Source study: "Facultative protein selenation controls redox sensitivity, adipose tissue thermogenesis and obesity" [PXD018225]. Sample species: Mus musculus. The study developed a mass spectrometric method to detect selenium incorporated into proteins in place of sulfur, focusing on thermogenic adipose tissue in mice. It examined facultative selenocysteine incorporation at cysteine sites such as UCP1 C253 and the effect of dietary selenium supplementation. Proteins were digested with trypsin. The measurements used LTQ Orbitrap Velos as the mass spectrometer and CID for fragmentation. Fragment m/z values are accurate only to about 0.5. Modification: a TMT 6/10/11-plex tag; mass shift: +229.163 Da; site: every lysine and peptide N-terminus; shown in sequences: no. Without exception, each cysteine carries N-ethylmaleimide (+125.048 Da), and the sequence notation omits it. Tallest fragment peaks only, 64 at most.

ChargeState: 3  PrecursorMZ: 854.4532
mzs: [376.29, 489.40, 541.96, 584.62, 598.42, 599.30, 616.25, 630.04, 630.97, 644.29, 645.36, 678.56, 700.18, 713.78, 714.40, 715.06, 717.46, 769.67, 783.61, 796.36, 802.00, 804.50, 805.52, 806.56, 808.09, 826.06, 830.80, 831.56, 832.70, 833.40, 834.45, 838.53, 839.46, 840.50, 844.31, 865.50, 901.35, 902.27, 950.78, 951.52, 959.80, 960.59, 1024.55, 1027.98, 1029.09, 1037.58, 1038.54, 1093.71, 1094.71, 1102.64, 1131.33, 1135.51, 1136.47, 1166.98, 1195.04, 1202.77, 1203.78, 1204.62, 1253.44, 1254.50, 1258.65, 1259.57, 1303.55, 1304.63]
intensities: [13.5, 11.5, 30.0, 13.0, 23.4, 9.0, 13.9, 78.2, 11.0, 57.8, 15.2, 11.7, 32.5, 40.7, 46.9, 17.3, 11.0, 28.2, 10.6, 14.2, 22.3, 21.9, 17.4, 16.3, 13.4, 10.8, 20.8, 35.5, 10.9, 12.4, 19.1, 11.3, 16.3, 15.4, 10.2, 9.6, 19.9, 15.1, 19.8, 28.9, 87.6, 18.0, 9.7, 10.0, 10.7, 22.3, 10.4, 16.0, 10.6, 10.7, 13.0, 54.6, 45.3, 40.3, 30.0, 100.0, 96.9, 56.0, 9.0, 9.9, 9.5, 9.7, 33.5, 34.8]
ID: ACDQEKPAPSFSCLK (99%)
Modified residues: only the fixed ones
Elemental formula: C105[13C]12H184N23[15N]3O33S2
Calculated monoisotopic mass: 2560.3274 Da
Error: +4.0 ppm
Intensity explained: 38%
Protein match: Cerebellar degeneration-related protein 2 (Cdr2, P97817)
Location: 147-161
Organism: Mus musculus
Observed mass: 2560.338 Da
Order not shown by the fragments: C2-D3, Q4-E5, P7-A8
Fragment ions:
m/z 959.80: y12^2
m/z 630.04: b6^2
m/z 644.29: b3
m/z 1135.51: y7
m/z 1136.47: y7 iso1
m/z 713.78: b8^2
m/z 1303.55: y9
m/z 951.52: y5
m/z 804.50: y4
m/z 901.35: b5
m/z 1093.71: b14^2
m/z 645.36: b3 iso1
m/z 616.25: a3
m/z 376.29: y1
m/z 1131.33: y14^2
m/z 678.56: b7^2 or y13^3
m/z 489.40: y2
m/z 717.46: y3
m/z 1038.54: y6
m/z 1027.98: b13-H2O^2
m/z 1258.65: b6